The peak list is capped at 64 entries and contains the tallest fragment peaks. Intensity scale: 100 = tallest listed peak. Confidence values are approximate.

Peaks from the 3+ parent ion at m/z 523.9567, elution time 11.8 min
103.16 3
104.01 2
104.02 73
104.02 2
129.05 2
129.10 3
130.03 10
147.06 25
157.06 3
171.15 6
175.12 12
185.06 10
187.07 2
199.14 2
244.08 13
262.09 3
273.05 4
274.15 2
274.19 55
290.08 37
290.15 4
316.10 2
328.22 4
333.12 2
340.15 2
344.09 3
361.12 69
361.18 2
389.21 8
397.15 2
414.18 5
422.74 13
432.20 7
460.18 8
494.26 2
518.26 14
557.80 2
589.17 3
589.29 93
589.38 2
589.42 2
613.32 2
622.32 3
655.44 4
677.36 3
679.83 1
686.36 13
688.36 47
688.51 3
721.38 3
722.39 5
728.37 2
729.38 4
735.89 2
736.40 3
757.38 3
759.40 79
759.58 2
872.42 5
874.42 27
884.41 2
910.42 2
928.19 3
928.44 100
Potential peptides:
1) VVEQC(pam)GLDPVRRK [30%]
Measured neutral mass: 1568.848 Da
Explained peaks: y5 = 655.44, y5++ = 328.22, y9++ = 557.80, y11++ +EQ = 686.36, y12++ +V = 735.89, b2 +VV = 199.14, y1-H2O = 129.10, y11-H2O++ = 677.36, a2 = 171.15

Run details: Source organism: Akkermansia muciniphila ATCC BAA-835. Digestion of the proteins employed trypsin. Acquisition: HCD on Orbitrap Exploris 480.